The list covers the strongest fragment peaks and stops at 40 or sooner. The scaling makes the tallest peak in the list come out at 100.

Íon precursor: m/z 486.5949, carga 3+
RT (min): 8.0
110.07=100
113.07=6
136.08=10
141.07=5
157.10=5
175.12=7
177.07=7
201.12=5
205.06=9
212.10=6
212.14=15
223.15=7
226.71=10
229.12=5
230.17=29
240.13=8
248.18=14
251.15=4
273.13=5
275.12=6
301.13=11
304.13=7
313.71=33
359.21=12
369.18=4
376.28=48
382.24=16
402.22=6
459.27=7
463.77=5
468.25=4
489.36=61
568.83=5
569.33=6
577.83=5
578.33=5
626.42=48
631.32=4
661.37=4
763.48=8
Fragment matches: y(1) (376.28), y(2) (489.36), y(3) (626.42), y(3)^2 (313.71), y(4) (763.48), y(4)^2 (382.24), y(5)^2 (463.77), y(7)^2 (577.83), b(2) (205.06), b(3) (304.13), y(7)-18^2 (568.83), b(2)-64 (141.07), b(3)-64 (240.13), b(4)-64 (369.18), b(5)-64 (468.25), a(2) (177.07), GV internal (157.10), VE-28 internal (201.12), HL-28 internal (223.15), VE internal (229.12), HL internal (251.15), YH-28 internal (273.13), HH internal (275.12), YH internal (301.13), H immonium (110.07), Y immonium (136.08), tag ion (230.17), y(7)-18^2 13C (569.33), y(7)^2 13C (578.33)
Candidate: M(ox)GVEVYHHLK(tmt), probability 99%
Modifications: oxidation on M1 and a TMT 6/10/11-plex tag on K10; Monoisotopic mass: 1456.7700 Da; Precursor error: -4.9 ppm; Explained intensity: 84%; Bonds covered: 7 of 9; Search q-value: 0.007; Measured neutral mass: 1456.763 Da; Stretches of unproven order: M1-G2, E4-V5

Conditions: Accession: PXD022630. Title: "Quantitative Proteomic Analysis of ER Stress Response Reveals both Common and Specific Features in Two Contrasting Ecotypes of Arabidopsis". Origin (species): Arabidopsis thaliana. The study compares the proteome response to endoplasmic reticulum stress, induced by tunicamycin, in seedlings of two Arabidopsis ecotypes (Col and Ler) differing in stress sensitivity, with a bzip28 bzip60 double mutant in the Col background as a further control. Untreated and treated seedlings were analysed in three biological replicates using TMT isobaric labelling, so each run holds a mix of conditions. Sample details: material: whole seedlings. Protease: trypsin. The measurements used Q Exactive as the mass spectrometer and HCD for fragmentation.